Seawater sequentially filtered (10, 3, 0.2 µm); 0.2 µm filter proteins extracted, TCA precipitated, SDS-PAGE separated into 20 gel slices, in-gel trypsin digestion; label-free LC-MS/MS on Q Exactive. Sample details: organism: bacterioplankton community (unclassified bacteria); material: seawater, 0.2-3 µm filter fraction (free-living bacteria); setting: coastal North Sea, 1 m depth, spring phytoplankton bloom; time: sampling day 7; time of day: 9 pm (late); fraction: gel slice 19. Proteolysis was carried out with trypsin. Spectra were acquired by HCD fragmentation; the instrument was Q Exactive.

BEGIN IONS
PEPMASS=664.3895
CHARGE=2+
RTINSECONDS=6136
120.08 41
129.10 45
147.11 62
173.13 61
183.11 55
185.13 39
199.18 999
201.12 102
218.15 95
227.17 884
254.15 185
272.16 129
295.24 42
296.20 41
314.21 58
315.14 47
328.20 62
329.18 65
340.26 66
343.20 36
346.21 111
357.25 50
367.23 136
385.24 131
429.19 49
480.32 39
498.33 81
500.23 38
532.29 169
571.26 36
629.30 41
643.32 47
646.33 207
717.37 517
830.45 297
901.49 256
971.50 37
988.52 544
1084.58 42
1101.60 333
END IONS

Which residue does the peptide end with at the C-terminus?
Lysine, i.e. K.

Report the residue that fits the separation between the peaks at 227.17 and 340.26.
Gap of 113.09 observed, consistent with residue mass 113.08 for leucine or isoleucine (L/I).

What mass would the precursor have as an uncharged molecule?
1326.764 Da, obtained as 2 × (m/z − 1.00728).

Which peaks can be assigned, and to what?
147.11 -> y(1), 218.15 -> y(2), 346.21 -> y(3), 532.29 -> y(4), 646.33 -> y(5), 717.37 -> y(6), 830.45 -> y(7), 901.49 -> y(8), 988.52 -> y(9), 1101.60 -> y(10), 227.17 -> b(2), 340.26 -> b(3), 498.33 -> b(5), 129.10 -> y(1)-H2O, 201.12 -> y(2)-NH3, 328.20 -> y(3)-H2O, 329.18 -> y(3)-NH3, 629.30 -> y(5)-NH3, 971.50 -> y(9)-NH3, 1084.58 -> y(10)-NH3, 480.32 -> b(5)-H2O, 199.18 -> a(2), 185.13 -> int(AI), 254.15 -> int(LSA-H2O), 272.16 -> int(LSA), 296.20 -> int(LLS-H2O), 314.21 -> int(LLS), 315.14 -> int(WQ), 343.20 -> int(SAIA), 385.24 -> int(LLSA), 429.19 -> int(NWQ), 500.23 -> int(ANWQ)

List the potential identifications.
LLLSAIANWQAK (confident, 99%)